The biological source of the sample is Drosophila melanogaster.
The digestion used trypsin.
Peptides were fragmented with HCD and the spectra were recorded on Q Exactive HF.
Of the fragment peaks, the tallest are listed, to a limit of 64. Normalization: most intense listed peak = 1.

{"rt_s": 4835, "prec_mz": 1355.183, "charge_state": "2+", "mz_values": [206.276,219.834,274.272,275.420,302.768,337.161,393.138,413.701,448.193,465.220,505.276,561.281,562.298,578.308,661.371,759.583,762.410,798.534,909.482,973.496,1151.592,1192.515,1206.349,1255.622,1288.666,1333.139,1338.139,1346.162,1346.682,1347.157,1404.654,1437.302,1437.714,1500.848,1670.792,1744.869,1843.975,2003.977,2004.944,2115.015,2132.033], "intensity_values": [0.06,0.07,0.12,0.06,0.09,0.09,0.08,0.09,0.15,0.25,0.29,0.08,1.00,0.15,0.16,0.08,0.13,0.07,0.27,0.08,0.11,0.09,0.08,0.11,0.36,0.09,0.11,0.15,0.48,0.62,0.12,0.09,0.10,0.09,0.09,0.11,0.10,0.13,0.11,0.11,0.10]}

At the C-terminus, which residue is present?
Lysine, K.

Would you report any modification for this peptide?
The answer is yes: carbamidomethylation on C7.

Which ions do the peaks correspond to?
y5 = 562.298; p-NH3 2+ = 1346.682; y11 = 1288.666; y4 = 505.276; y8 = 909.482; b4 = 465.220; y6 = 661.371; b4-NH3 = 448.193; p-H2O 2+ = 1346.162; b5 = 578.308; y7 = 762.410; y17 = 2003.977; b12-NH3 = 1404.654; y21 2+ = 1255.622; y10 = 1151.592; y18-NH3 = 2115.015; y15 = 1744.869; y16 = 1843.975; y18 = 2132.033; b14-NH3 = 1670.792; b3 = 337.161; b10-NH3 = 1192.515; y13 = 1500.848; b5-NH3 = 561.281

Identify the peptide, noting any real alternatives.
QAHQIQC[Carbamidomethyl]VEDLVHEIFTVGPNFK
Estimated probability: 99%